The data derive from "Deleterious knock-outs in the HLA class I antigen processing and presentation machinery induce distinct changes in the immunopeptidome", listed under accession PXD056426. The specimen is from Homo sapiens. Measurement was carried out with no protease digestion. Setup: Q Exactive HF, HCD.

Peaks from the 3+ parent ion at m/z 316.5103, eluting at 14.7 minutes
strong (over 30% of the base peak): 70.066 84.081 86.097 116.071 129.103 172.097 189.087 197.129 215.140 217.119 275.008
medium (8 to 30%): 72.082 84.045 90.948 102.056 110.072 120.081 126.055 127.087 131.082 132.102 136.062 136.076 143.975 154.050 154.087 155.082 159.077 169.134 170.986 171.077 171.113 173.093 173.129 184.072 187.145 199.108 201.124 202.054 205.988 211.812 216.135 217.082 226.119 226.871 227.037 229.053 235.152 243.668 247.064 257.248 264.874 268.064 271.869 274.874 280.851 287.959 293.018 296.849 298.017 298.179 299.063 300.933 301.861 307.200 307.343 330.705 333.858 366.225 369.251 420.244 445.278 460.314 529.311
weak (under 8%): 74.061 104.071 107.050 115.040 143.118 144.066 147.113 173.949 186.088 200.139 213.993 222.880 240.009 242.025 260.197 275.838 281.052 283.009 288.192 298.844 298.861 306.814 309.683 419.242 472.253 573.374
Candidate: SEASKNAKL
Confidence: highly likely, 90%
Chemical formula: C39H70N12O15
Calculated monoisotopic mass: 946.5084 Da
Precursor error: +0.7 ppm
Intensity explained: 17%
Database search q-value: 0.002
Source protein: WD repeat and FYVE domain-containing protein 3 (WDFY3, Q8IZQ1)
Position in protein: 1531-1539
Order not shown by the fragments: S1-E2, N6-A7
Annotated peaks:
m/z 132.102: y1
m/z 260.197: y2
m/z 445.278: y4
m/z 573.374: y5
m/z 330.705: y6++
m/z 366.225: y7++
m/z 217.082: b2
m/z 189.087: a2
m/z 84.045: imm. E-H2O
m/z 84.081: imm. K-NH3
m/z 86.097: imm. L/I
m/z 102.056: imm. E